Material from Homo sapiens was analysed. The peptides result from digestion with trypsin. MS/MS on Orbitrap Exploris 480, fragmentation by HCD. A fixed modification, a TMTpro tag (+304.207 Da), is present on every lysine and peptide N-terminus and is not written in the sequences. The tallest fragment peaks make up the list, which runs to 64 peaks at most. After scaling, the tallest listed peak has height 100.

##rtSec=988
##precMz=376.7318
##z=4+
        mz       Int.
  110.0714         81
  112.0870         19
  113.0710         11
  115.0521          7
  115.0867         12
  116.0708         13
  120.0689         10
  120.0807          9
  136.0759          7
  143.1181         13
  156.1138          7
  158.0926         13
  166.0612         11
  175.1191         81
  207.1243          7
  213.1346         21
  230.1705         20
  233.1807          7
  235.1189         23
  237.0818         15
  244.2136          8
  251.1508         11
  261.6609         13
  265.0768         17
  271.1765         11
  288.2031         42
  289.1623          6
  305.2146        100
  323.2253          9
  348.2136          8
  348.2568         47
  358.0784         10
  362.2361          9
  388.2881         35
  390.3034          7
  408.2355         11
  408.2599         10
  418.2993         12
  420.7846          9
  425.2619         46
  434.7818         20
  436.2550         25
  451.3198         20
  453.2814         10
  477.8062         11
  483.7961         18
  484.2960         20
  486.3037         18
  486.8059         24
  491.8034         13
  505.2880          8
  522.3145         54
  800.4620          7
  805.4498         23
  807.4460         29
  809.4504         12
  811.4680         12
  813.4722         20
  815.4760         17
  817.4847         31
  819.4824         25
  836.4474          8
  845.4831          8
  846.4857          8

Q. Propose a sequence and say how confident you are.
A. MKNPHLR
Match confidence: 0.99

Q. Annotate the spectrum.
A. 175.1191 (y1); 288.2031 (y2); 425.2619 (y3); 213.1346 (y3^2+); 522.3145 (y4); 261.6609 (y4^2+); 436.2550 (b1); 434.7818 (b2^2+); 491.8034 (b3^2+); 158.0926 (y1-NH3); 271.1765 (y2-NH3); 408.2355 (y3-NH3); 505.2880 (y4-NH3); 408.2599 (a1); 110.0714 (Imm-H); 112.0870 (Imm-R-NH3); 305.2146 (tag ion)

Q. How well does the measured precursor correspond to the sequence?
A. The computed m/z is 376.7323; the error is therefore -1.3 ppm.